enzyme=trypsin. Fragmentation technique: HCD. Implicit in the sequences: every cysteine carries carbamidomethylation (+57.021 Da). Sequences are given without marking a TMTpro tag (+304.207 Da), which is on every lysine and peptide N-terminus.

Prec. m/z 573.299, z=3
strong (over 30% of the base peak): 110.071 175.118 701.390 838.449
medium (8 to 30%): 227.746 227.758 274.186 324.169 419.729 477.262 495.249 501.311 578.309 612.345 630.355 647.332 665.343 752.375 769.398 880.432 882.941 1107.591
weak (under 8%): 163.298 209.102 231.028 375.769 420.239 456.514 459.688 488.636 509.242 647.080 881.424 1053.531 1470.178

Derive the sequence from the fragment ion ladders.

The neutral mass is 1716.875 Da for the 3+ precursor at m/z 573.299.

Reading from the C-terminal end, the y series starts at water plus a proton (19.018):
y1 175.118: +156.100 = R
y2 274.186: +99.068 = V
y4 501.311: +227.125 = a gap (could be A + R, or L/I + N, or Q + V, in either order)
y5 630.355: +129.044 = E
y6 701.390: +71.035 = A
y7 838.449: +137.059 = H
y9 1053.531: +215.082 = a gap (could be N + T, or Q + S, in either order)
MH+ - last y ion: 664.35 = residues not identified by this step

b ladder, starting at 1.007 for a proton, read from the N-terminus:
b1 420.239: +419.232 = D with the terminal +304.21
b2 477.262: +57.023 = G
b3 578.309: +101.047 = T
b4 665.343: +87.034 = S
b5 752.375: +87.032 = S
b6 880.432: +128.057 = Q

Sequence with mass gaps: DGTSSQHAE[227.125 Da]VR.

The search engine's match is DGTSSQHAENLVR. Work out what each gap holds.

Gap 227.125 -> NL (227.127)
The whole peptide comes to 1716.872 Da, against 1716.875 measured.

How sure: near certain
Fragment matches:
ion	m/z
imm H	110.071
y1	175.118
internal-HA	209.102
y2	274.186
y7++	419.729
b1	420.239
b2	477.262
y4	501.311
b7++	509.242
b3	578.309
y5-H2O	612.345
y5	630.355
b4-H2O	647.332
b4	665.343
y6	701.390
b5	752.375
y7	838.449
b6	880.432
y9	1053.531